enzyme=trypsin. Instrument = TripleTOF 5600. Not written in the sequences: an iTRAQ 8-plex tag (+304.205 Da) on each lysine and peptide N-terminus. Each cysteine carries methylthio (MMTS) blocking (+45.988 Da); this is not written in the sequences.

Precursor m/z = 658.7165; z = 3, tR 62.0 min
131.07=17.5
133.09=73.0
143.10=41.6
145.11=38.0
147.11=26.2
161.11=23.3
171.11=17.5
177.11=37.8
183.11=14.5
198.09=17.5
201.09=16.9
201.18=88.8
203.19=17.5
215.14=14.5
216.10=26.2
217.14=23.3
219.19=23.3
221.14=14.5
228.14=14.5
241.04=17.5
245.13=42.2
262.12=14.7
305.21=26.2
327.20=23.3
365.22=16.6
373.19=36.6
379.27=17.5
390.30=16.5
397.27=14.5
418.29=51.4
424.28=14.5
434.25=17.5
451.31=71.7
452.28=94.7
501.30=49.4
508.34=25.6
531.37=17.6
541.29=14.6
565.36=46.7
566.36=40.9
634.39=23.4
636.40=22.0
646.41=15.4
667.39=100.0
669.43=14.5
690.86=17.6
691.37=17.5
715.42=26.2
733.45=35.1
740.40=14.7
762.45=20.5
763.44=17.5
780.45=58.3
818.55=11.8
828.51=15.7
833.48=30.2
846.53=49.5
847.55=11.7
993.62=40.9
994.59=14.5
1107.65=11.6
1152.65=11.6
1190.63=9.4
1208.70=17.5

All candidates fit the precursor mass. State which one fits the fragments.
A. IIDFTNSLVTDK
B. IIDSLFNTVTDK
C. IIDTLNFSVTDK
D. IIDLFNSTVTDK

Pick B, IIDSLFNTVTDK.

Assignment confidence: 99%
Fragment assignments: 451.31 y1, 566.36 y2, 667.39 y3, 434.25 y5++, 418.29 b1, 531.37 b2, 646.41 b3, 733.45 b4, 846.53 b5, 1107.65 b7, 1208.70 b8, 715.42 b4-H2O, 828.51 b5-H2O, 390.30 a1